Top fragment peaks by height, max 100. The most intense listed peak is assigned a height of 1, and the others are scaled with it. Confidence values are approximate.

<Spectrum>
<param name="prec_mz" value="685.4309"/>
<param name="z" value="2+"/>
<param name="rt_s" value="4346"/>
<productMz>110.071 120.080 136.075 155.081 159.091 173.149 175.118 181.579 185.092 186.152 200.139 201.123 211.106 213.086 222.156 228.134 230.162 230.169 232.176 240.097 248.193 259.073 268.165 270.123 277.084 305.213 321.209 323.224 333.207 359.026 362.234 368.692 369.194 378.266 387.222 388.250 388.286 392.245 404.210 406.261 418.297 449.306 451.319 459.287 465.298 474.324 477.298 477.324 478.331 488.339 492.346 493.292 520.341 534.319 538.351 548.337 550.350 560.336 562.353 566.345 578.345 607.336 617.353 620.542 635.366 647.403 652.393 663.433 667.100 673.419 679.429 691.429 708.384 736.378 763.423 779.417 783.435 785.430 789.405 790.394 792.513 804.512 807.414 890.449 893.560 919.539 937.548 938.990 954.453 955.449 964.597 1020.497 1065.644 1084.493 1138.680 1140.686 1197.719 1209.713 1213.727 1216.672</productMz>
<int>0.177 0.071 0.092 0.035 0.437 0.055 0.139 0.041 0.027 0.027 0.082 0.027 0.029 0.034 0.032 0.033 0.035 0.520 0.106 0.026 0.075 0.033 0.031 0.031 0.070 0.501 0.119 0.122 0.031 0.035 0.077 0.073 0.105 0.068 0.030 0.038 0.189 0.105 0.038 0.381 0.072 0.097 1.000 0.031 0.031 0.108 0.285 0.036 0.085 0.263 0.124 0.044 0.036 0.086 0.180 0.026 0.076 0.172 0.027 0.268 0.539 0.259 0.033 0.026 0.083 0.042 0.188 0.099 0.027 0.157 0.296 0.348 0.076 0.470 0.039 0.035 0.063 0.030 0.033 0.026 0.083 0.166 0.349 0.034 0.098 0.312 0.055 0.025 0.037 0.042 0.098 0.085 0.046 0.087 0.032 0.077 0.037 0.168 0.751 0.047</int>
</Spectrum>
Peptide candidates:
1) (+304.21)-TATILDK(+304.21) - almost certain, 99%
Precursor error: -0.1 ppm
Intensity explained: 40%
Bonds covered: 6 of 6
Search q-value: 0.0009
Measured neutral mass: 1368.847 Da
Order not fixed by the main ion series: none
Ions assigned:
y1	451.32
y2	566.35
y3	679.43
y4	792.51
y5	893.56
y6	964.60
b1	406.26
b2	477.30
b3	578.35
b4	691.43
b5	804.51
b6	919.54
y2-18	548.34
y4-17^2	388.25
b2-18	459.29
b3-18	560.34
b4-18	673.42
a1	378.27
a2	449.31
a3	550.35
a4	663.43
intact tag	305.21
Apparently also in the isolation window: (+304.21)-STNEAM(+15.99)EWMNSK(+304.21) (3+, m/z 684.67): b2 493.29, y2 538.35, b3 607.34, y3 652.39, b4 736.38, y4 783.44, b5 807.41, b6 954.45

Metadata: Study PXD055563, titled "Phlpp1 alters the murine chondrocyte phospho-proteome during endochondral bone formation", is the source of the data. The specimen is from Mus musculus. The sample: material: chondrocytes; extract: total protein (unenriched); fraction: 12. The peptides come from proteins digested with trypsin. The spectra were recorded on Orbitrap Fusion Lumos.